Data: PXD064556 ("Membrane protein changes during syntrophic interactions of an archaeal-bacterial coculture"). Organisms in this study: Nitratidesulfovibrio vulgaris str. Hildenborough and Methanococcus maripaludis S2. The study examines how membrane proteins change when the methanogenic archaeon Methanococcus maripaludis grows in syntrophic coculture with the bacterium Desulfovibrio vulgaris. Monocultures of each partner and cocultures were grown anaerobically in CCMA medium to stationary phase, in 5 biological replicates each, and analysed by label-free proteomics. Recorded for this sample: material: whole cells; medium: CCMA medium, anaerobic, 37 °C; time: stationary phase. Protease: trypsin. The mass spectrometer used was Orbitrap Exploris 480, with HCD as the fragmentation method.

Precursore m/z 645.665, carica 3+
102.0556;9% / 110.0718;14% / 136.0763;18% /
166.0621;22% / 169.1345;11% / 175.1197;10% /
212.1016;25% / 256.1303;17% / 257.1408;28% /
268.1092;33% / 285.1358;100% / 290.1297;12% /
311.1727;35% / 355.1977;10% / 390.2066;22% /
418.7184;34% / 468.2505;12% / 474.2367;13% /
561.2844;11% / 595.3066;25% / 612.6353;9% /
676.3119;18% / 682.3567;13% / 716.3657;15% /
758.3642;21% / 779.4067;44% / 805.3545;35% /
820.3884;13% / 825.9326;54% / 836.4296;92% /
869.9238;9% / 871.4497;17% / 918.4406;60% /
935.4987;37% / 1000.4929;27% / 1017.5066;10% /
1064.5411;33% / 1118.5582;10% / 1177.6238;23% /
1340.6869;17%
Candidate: FHPNVYLEVGPSYKER
Certainty: 0.99
Modified residues: none | Cleavages seen: 9 of 15 | Species: Nitratidesulfovibrio vulgaris | Neutral mass: 1933.973 Da | Residues whose order the peaks leave open: F1-H2, P3-V5, S12-E15
Ion assignments:
175.1197 → y1
682.3567 → y5
779.4067 → y6
390.2066 → y6++
836.4296 → y7
418.7184 → y7++
935.4987 → y8
468.2505 → y8++
1064.5411 → y9
1177.6238 → y10
825.9326 → y14++
285.1358 → b2
595.3066 → b5
758.3642 → b6
871.4497 → b7
1000.4929 → b8
257.1408 → a2
212.1016 → PN internal
311.1727 → PNV internal
474.2367 → PNVY internal
716.3657 → PNVYLE internal
102.0556 → imm. E
110.0718 → imm. H
136.0763 → imm. Y